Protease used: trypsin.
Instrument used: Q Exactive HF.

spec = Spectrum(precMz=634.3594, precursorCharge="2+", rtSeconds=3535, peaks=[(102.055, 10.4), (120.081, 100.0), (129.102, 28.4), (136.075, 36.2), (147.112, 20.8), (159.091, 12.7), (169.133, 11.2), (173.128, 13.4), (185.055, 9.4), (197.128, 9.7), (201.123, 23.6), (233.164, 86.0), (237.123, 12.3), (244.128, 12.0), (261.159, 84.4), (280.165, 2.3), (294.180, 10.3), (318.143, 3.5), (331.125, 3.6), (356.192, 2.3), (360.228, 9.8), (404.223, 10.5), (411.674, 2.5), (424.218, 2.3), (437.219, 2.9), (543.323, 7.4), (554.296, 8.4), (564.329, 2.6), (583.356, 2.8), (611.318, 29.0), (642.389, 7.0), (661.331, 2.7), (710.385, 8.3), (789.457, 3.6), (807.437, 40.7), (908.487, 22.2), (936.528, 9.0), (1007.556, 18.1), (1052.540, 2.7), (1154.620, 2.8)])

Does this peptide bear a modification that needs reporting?
Modifications to report: none.

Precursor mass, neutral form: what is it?
Result 1266.704 Da; calc: (m/z − 1.00728) × 2.

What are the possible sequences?
IFVTPVGPYFK
Certainty: 99%

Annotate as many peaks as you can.
147.112 (y1 +K), 294.180 (y2 +F), 554.296 (y4 +PY), 611.318 (y5 +G), 710.385 (y6 +V), 807.437 (y7 +P), 404.223 (y7^2), 908.487 (y8 +T), 1007.556 (y9 +V), 1154.620 (y10 +F), 261.159 (b2 +IF), 360.228 (b3 +V), 129.102 (y1-18), 233.164 (a2), 169.133 (internal PV-28), 173.128 (internal VT-28), 197.128 (internal PV), 201.123 (internal VT), 318.143 (internal GPY), 661.331 (internal PVGPYF), 120.081 (immonium F), 136.075 (immonium Y)

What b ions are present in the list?
b2 and b3.

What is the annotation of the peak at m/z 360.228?
That peak, m/z 360.228, is b3: the first 3 residues (IFV), charge 1+.

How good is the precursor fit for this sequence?
The error is +2.4 ppm relative to the theoretical m/z of 634.3579.